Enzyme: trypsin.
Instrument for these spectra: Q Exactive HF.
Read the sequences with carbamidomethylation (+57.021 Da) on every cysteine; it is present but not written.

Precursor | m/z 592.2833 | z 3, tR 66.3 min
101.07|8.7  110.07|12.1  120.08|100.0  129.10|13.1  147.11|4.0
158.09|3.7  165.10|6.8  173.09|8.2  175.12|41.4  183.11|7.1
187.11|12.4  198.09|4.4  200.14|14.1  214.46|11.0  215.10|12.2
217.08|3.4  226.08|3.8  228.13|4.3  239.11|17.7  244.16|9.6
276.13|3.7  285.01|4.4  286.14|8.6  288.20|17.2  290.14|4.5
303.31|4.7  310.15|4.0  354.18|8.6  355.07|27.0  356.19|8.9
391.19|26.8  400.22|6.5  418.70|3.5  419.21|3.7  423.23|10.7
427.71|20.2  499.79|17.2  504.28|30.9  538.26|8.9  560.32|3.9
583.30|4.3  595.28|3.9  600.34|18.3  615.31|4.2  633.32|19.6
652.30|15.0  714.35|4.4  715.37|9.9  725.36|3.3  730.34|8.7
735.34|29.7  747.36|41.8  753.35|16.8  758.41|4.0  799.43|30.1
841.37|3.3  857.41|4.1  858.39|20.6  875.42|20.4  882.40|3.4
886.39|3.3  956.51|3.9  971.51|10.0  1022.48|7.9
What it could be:
- HTAIDGGTFQNEITDR [99%]
PTMs: none | Molecular formula: C74H115N23O28 | Matched intensity: 61% | Bonds covered: 14 of 15 | Measured neutral mass: 1773.828 Da
Fragment annotation: immonium Q (101.07) | immonium H (110.07) | immonium F (120.08) | y1-NH3 (158.09) | int(TA) (173.09) | y1 (175.12) | int(TD) (217.08) | b2 (239.11) | int(FQ) (276.13) | int(IDG) (286.14) | y2 (290.14) | b3 (310.15) | y3 (391.19) | b4 (423.23) | y4 (504.28) | b5 (538.26) | b6 (595.28) | y5-H2O (615.31) | y5 (633.32) | b7 (652.30) | a8 (725.36) | y6-NH3 (730.34) | b8-H2O (735.34) | y6 (747.36) | b8 (753.35) | y7-H2O (857.41) | y7-NH3 (858.39) | y7 (875.42) | b9-H2O (882.40) | y8 (1022.48)